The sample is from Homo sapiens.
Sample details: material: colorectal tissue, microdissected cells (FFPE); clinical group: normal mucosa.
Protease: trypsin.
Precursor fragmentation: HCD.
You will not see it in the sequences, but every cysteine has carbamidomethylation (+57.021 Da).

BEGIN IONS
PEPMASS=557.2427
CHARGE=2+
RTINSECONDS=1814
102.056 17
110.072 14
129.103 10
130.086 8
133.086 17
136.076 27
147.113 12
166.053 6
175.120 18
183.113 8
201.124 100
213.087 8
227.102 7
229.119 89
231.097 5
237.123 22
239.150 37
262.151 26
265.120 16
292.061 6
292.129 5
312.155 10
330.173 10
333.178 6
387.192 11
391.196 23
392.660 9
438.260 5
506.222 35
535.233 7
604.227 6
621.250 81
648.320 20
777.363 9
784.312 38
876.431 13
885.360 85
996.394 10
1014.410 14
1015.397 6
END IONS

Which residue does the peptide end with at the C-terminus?
Residue: arginine (R).

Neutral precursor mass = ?
In daltons, 1112.471, from (m/z − 1.00728) × 2.

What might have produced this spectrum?
VETYN[Deamidated]DESR [confident]

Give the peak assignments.
102.056 (immonium E), 136.076 (immonium Y), 175.120 (y1), 201.124 (a2), 213.087 (internal-ET-18), 229.119 (b2), 231.097 (internal-ET), 237.123 (internal-TY-28), 262.151 (y2), 265.120 (internal-TY), 312.155 (b3-18), 391.196 (y3), 392.660 (y6^2), 506.222 (y4), 604.227 (y5-17), 621.250 (y5), 784.312 (y6), 885.360 (y7), 996.394 (y8-18), 1014.410 (y8)

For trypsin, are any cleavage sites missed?
The peptide contains none.

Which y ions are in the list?
y1, y2, y3, y4, y5, y6, y7 and y8.

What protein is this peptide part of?
Replication protein A 70 kDa DNA-binding subunit (RPA1, P27694), residues 578 to 586.

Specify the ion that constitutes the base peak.
The peak at m/z 201.124 is a2: the first 2 residues (VE), charge 1+, minus CO.